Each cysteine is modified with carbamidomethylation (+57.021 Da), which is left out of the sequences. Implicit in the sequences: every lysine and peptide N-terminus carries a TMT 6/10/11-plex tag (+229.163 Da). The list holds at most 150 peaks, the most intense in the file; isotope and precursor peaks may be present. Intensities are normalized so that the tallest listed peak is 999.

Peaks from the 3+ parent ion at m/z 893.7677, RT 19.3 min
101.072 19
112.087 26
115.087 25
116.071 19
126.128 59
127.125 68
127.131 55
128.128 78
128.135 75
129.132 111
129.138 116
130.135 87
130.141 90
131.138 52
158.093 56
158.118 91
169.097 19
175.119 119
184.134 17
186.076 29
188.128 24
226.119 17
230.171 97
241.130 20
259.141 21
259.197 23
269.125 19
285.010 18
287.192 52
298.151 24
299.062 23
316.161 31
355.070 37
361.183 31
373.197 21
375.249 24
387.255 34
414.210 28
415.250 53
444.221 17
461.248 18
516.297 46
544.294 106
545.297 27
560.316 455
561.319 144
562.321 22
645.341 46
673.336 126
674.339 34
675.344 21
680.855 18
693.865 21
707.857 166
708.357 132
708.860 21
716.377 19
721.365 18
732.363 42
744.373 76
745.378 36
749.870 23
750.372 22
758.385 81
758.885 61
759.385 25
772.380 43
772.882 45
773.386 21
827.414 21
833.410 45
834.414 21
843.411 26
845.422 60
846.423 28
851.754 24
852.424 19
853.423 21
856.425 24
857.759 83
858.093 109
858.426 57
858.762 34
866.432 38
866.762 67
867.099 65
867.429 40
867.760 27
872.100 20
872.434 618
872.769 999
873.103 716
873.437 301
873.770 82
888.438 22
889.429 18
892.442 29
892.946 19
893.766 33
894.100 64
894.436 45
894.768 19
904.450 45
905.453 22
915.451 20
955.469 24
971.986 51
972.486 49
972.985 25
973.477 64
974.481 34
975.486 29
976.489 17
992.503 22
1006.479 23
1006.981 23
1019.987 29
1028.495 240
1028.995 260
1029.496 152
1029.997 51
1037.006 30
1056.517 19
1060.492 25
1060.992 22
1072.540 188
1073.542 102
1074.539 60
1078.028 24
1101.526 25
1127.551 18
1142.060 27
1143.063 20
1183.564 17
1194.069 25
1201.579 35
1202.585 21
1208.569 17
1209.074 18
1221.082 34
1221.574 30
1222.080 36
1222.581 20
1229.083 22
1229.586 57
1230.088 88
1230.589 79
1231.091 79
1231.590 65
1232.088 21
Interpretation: GQEEATQTTM[+15.9949]REPAATGDVQGTR (secure, 99%)
Chemical formula: C104[13C]4H180N33[15N]O43S
Calculated mass: 2678.2769 Da
Matched intensity: 63%
Bond coverage: 15 of 22
Protein match: Xin actin-binding repeat-containing protein 1 (Xirp1, O70373)
Residues: 170-192
Peak labels:
- 175.119: y1
- 461.248: y4
- 560.316: y5
- 732.363: y7
- 833.410: y8
- 904.450: y9
- 1072.540: y11
- 1201.579: y12
- 287.192: b1
- 415.250: b2
- 544.294: b3
- 673.336: b4
- 744.373: b5
- 845.422: b6
- 973.477: b7
- 1060.492: b18 2+
- 158.093: y1-NH3
- 259.141: y2-NH3
- 316.161: y3-NH3
- 444.221: y4-NH3
- 1183.564: y12-H2O
- 827.414: b6-H2O
- 955.469: b7-H2O
- 1056.517: b8-H2O
- 259.197: a1
- 387.255: a2
- 516.297: a3
- 645.341: a4
- 716.377: a5
- 872.434: prec-CH4SO 3+
- 893.766: prec 3+
- 169.097: internal PA
- 101.072: immonium Q
- 112.087: immonium R-NH3
- 230.171: whole tag
- 126.128: reporter ion
- 127.125: reporter ion
- 127.131: reporter ion
- 128.128: reporter ion
- 128.135: reporter ion
- 129.132: reporter ion
- 129.138: reporter ion
- 130.135: reporter ion
- 130.141: reporter ion
- 131.138: reporter ion
- 545.297: b3 isotope
- 561.319: y5 isotope
- 562.321: y5 2nd isotope
- 674.339: b4 isotope
- 675.344: b4 2nd isotope
- 745.378: b5 isotope
- 834.414: y8 isotope
- 846.423: b6 isotope
- 872.769: prec-CH4SO 3+ isotope
- 873.103: prec-CH4SO 3+ 2nd isotope
- 873.437: prec-CH4SO 3+ 3rd isotope
- 894.100: prec 3+ isotope
- 894.436: prec 3+ 2nd isotope
- 894.768: prec 3+ 3rd isotope
- 905.453: y9 isotope
- 974.481: b7 isotope
- 975.486: b7 2nd isotope
- 976.489: b7 3rd isotope
- 1060.992: b18 2+ isotope
- 1073.542: y11 isotope
- 1074.539: y11 2nd isotope
- 1202.585: y12 isotope

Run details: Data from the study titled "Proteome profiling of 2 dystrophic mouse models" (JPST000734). In terms of species, the sample is from Mus musculus. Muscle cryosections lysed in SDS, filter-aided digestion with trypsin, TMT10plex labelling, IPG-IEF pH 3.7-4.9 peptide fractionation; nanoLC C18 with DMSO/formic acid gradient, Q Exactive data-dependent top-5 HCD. Recorded for this sample: strain: C57BL/6 background; material: tibialis anterior muscle; health: mixed: healthy and Duchenne muscular dystrophy models; multiplexed genotypes: wild type, mdx, mdx52 (3 mice each); fraction: IEF fraction 37. The enzyme used for digestion was trypsin. Mass spectrometer Q Exactive, fragmentation HCD.